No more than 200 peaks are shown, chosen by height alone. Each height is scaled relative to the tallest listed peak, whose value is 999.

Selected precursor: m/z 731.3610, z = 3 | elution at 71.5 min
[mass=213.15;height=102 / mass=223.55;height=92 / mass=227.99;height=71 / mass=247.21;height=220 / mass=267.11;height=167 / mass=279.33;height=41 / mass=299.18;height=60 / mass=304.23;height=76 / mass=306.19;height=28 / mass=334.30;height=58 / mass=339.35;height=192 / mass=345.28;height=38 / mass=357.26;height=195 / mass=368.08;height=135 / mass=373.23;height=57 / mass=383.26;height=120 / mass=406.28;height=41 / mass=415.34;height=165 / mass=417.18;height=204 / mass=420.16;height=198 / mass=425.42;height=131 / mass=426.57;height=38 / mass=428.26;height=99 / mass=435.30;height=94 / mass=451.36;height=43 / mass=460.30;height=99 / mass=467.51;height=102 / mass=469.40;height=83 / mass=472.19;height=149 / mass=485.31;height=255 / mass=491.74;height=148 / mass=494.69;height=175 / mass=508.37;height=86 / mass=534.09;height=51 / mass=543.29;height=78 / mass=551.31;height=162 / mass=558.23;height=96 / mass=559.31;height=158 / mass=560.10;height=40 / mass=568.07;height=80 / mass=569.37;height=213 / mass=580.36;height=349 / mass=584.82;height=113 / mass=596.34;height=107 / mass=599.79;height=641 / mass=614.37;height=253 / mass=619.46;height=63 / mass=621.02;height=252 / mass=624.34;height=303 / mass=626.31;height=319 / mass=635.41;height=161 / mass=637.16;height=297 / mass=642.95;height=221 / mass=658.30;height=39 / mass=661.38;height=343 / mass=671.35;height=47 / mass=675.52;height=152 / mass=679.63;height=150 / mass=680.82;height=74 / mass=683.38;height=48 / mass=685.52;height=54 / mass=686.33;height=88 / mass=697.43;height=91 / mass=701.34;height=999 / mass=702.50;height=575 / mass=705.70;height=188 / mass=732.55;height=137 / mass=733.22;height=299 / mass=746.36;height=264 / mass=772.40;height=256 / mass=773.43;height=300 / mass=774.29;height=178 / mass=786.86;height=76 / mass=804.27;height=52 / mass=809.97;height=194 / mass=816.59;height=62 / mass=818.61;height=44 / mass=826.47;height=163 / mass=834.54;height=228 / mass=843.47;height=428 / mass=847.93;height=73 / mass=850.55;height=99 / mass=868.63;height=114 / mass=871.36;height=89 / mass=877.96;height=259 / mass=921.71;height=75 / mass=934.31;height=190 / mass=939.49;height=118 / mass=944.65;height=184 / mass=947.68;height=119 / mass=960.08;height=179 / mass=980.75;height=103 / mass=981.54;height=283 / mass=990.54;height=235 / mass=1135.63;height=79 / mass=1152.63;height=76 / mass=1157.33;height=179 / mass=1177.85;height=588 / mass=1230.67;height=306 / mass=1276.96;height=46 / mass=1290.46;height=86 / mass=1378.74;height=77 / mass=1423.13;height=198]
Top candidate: AGYTDKVVIGMDVAASEFYR
Reliability: very high, 99%
Modifications: none | Calculated monoisotopic mass: 2191.0620 Da | Precursor mass error: -0.4 ppm | Protein match: phosphopyruvate hydratase (ENO1, A0A0B8RSY9) | Neutral mass: 2191.061 Da
Fragment matches: 701.34 y(5); 702.50 y(5) isotope; 843.47 y(7); 746.36 b(15)++; 772.40 y(6); 485.31 y(3); 614.37 y(4); 834.54 b(8); 826.47 y(7)-NH3; 559.31 b(11)-H2O++; 675.52 b(13)++; 947.68 b(9); 596.34 y(4)-H2O; 508.37 b(5); 1135.63 b(11); 683.38 y(5)-H2O

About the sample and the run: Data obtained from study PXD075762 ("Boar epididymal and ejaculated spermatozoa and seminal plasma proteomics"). Origin (species): Sus scrofa domesticus. The study characterises the proteomes of boar epididymal spermatozoa, ejaculated spermatozoa and seminal plasma to identify seminal plasma proteins bound to ejaculated sperm. Pooled samples from several boars were separated by SDS-PAGE into 20 gel bands each, and each band was analysed by nanoLC-MS/MS, in technical triplicate for the sperm samples. SDS protein extraction, SDS-PAGE (4-20%) cut into 20 bands, in-gel digestion, C18 zip-tip cleanup; nanoLC (PepMap C18 50 cm, 90 min gradient) on LTQ Orbitrap Velos, positive DDA top-20 CID. Sample conditions: strain: Pietrain; material: epididymal spermatozoa; health: mature fertile; fraction: gel band 16; extract: SDS extraction, SDS-PAGE in-gel tryptic digest. Digest: trypsin. Note that the data were acquired on LTQ Orbitrap Velos with CID fragmentation. Fragment m/z values are accurate only to about 0.5.